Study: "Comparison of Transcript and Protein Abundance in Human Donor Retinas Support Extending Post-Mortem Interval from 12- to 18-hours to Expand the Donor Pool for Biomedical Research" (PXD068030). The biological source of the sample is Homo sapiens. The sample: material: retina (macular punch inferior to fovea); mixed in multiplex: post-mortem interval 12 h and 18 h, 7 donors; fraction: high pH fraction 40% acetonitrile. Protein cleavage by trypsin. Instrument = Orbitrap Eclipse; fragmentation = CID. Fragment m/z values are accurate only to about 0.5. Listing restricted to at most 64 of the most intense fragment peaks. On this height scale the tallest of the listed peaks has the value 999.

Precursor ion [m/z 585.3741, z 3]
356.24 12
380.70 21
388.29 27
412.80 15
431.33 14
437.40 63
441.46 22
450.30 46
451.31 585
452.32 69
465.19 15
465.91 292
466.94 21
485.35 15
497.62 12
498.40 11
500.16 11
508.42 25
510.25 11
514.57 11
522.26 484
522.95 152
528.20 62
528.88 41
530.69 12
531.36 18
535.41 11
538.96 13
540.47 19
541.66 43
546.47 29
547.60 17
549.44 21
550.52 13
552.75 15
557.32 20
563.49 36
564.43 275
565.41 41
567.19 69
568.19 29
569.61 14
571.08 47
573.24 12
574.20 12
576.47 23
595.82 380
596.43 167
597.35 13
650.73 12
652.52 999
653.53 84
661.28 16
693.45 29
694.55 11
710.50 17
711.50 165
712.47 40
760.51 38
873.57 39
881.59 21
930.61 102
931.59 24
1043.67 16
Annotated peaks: 451.31 [y1+], 564.43 [y2+], 711.50 [y3+], 881.59 [y5+], 441.46 [y5++], 760.51 [b5+], 380.70 [b5++], 873.57 [b6+], 437.40 [b6++], 930.61 [b7+], 465.91 [b7++], 522.26 [b8++], 595.82 [b9++], 652.52 [b10++], 546.47 [y2-H2O+], 693.45 [y3-H2O+], 452.32 [y1+ M+1], 565.41 [y2+ M+1], 694.55 [y3-H2O+ M+1], 712.47 [y3+ M+1], 931.59 [b7+ M+1]
Hits:
#1 [TMTpro]-DGLAVLGIFLK[TMTpro] [95%]
#2 [TMTpro]-DGIAVIGIFLK[TMTpro] [5%]
Mass alone cannot separate the I and L versions.
PTMs: a TMTpro tag on the N-terminus and a TMTpro tag on K11 | Chemical formula: C71[13C]14H142N14[15N]4O20 | Bonds covered: 6 of 10 | Neutral mass: 1753.100 Da | Residues whose order the peaks leave open: D1-V5